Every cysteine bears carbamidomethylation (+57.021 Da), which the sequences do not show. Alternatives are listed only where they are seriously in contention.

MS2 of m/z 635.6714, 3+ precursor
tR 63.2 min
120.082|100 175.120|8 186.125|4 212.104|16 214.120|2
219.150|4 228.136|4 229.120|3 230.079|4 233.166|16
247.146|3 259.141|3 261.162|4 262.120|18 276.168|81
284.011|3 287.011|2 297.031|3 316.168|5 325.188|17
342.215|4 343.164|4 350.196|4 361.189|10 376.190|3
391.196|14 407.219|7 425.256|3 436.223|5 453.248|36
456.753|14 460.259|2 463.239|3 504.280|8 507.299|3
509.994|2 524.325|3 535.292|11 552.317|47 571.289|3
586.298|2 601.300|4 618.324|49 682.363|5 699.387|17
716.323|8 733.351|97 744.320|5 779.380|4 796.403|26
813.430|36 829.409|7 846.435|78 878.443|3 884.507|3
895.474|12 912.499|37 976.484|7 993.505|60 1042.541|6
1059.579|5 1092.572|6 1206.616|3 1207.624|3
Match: PNLQVFNVFIDNLDTR, very strong, 99%
Mass error: +6.9 ppm; Intensity explained: 93%; Cleavages seen: 14 of 15; Protein match: Histone-lysine N-methyltransferase SUV39H2 (SUV39H2, Q9H5I1); Location: 335-350; Measured neutral mass: 1903.992 Da; Residues the ladder does not order: P1-N2
Ions assigned: y1 = 175.120, y2 = 276.168, y3 = 391.196, y4 = 504.280, y5 = 618.324, y6 = 733.351, y7 = 846.435, y8 = 993.505, y9 = 1092.572, y10 = 1206.616, b2 = 212.104, b3 = 325.188, b4 = 453.248, b5 = 552.317, b6 = 699.387, b7 = 813.430, b8 = 912.499, y2-NH3 = 259.141, y5-NH3 = 601.300, y6-NH3 = 716.323, y7-NH3 = 829.409, y8-NH3 = 976.484, b4-NH3 = 436.223, b5-NH3 = 535.292, b6-NH3 = 682.363, b7-NH3 = 796.403, b8-NH3 = 895.474, b9-NH3 = 1042.541, a4 = 425.256, a5 = 524.325, a8 = 884.507, internal-NV-CO = 186.125, internal-NV = 214.120, internal-VF-CO = 219.150, internal-NL = 228.136, internal-ID = 229.120, internal-DN = 230.079, internal-FI-CO = 233.166, internal-VF = 247.146, internal-FI = 261.162, internal-FN = 262.120, internal-IDN = 343.164, internal-VFN = 361.189, internal-FID = 376.190, internal-VFNV = 460.259, imm F = 120.082, y10+i = 1207.624

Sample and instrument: Taxonomy: Homo sapiens. Ions fragmented via HCD.